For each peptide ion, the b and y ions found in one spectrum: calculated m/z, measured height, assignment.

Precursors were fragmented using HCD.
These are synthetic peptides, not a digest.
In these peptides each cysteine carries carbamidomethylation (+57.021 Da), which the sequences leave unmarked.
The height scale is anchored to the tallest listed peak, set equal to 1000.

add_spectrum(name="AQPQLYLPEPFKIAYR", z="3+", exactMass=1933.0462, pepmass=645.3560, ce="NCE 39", mz=[175.119, 200.103, 325.703, 338.182, 399.237, 409.219, 447.763, 522.303, 560.811, 617.353, 650.398, 698.885, 755.427, 797.467, 894.520, 1023.562, 1120.615, 1233.699, 1396.762, 1509.846], intensity=[245, 266, 43, 53, 21, 181, 298, 330, 202, 106, 266, 32, 32, 170, 766, 96, 1000, 149, 96, 43], annotation=["y1", "b2", "y5²⁺", "y2", "y6²⁺", "y3", "y7²⁺", "y4", "y9²⁺", "y10²⁺", "y5", "y11²⁺", "y12²⁺", "y6", "y7", "y8", "y9", "y10", "y11", "y12"])

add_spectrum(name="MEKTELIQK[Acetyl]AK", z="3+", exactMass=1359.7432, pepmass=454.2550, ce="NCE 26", mz=[147.113, 218.150, 258.661, 261.090, 310.141, 315.203, 366.683, 371.745, 388.255, 389.185, 423.225, 490.233, 516.314, 550.837, 615.359, 619.276, 629.398, 732.360, 742.482, 845.444, 871.525, 972.572], intensity=[90, 110, 50, 70, 30, 100, 120, 10, 380, 30, 20, 30, 1000, 190, 260, 170, 360, 500, 70, 30, 40, 90], annotation=["y1", "y2", "y4²⁺", "b2", "b5²⁺", "y5²⁺", "b6²⁺", "y6²⁺", "y3", "b3", "b7²⁺", "b4", "y4", "y9²⁺", "y10²⁺", "b5", "y5", "b6", "y6", "b7", "y7", "y8"])

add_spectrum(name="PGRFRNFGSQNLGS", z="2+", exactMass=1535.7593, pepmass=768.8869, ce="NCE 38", mz=[106.050, 155.081, 163.071, 276.155, 311.183, 438.235, 466.746, 510.262, 574.291, 605.289, 613.799, 631.313, 687.855, 691.850, 716.366, 720.361, 728.395, 809.379, 932.485, 1019.517, 1079.523, 1147.576, 1226.591, 1261.619], intensity=[60, 140, 110, 70, 410, 50, 70, 690, 290, 80, 100, 1000, 150, 50, 360, 100, 40, 40, 50, 120, 50, 140, 150, 40], annotation=["y1", "b2", "y2", "y3", "b3", "b7²⁺", "b8²⁺", "b9²⁺", "b10²⁺", "y6", "y11²⁺", "b11²⁺", "b12²⁺", "y12²⁺", "b13²⁺", "y13²⁺", "b6", "y8", "b8", "b9", "y10", "b10", "y11", "b11"])

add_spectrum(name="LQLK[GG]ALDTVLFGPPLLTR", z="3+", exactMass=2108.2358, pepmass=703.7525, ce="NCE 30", mz=[175.119, 242.150, 276.167, 300.197, 348.724, 355.234, 377.235, 389.251, 450.769, 499.287, 502.335, 507.311, 548.822, 597.372, 599.388, 605.364, 668.409, 696.440, 753.462, 755.935, 756.943, 781.493, 896.520, 900.530, 997.568, 998.583, 1013.614, 1096.636, 1112.683, 1209.720, 1413.810], intensity=[30, 190, 20, 30, 420, 60, 30, 20, 30, 80, 20, 20, 70, 40, 180, 20, 40, 710, 1000, 20, 10, 60, 50, 760, 100, 60, 290, 190, 20, 70, 10], annotation=["y1", "b2", "y2", "y5²⁺", "y6²⁺", "b3", "y7²⁺", "y3", "y8²⁺", "b8²⁺", "y4", "y9²⁺", "b9²⁺", "b4", "y5", "b10²⁺", "b5", "y6", "y7", "b13²⁺", "y14²⁺", "b6", "b7", "y8", "b8", "y17²⁺", "y9", "b9", "y10", "b10", "b12"])